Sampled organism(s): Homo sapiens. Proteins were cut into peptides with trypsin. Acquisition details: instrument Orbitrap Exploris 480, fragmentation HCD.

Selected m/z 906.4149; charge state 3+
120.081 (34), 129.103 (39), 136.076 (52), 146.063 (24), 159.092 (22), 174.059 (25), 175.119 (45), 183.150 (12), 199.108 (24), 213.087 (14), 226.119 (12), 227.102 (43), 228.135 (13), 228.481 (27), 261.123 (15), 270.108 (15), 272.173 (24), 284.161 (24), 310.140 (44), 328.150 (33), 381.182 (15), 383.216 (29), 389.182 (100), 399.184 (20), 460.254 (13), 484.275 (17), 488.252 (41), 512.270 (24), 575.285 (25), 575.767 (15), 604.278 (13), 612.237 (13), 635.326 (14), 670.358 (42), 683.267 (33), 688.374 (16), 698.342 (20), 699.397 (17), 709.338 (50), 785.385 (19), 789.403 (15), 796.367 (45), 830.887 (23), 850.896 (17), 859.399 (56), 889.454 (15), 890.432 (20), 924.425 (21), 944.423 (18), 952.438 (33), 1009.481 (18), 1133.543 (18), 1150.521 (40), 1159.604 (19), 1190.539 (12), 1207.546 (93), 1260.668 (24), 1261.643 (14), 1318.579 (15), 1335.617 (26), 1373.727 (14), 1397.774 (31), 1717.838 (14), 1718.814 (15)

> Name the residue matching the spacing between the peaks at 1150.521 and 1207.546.
That is a gap of 57.025, so it matches glycine (G) (residue mass 57.021).

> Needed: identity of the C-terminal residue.
Arginine, symbol R.

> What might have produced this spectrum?
(ac)-MEPETALWGPDLQGPEQSPNDAHR (confidence 99%)

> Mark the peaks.
* 146.063 = a_1
* 159.092 = imm. W
* 174.059 = b_1
* 175.119 = y_1
* 270.108 = internal GPD
* 310.140 = internal PET-H2O
* 328.150 = internal PET
* 383.216 = y_3
* 512.270 = internal PETAL
* 575.767 = y_10 2+
* 604.278 = y_11 2+
* 612.237 = b_5-H2O
* 683.267 = b_6-H2O
* 709.338 = y_6
* 796.367 = y_7
* 830.887 = y_15 2+
* 859.399 = y_16 2+
* 924.425 = y_8
* 952.438 = y_17 2+
* 1150.521 = y_10
* 1207.546 = y_11
* 1318.579 = y_12-NH3

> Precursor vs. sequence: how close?
The m/z should be 906.4135 in theory, so the error is +1.5 ppm.

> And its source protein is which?
Zinc finger protein 629 (ZNF629, Q9UEG4), residues 1 to 24.

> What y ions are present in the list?
y1, y3, y6, y7, y8, y10, y11, y15, y16 and y17.

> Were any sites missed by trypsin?
None present.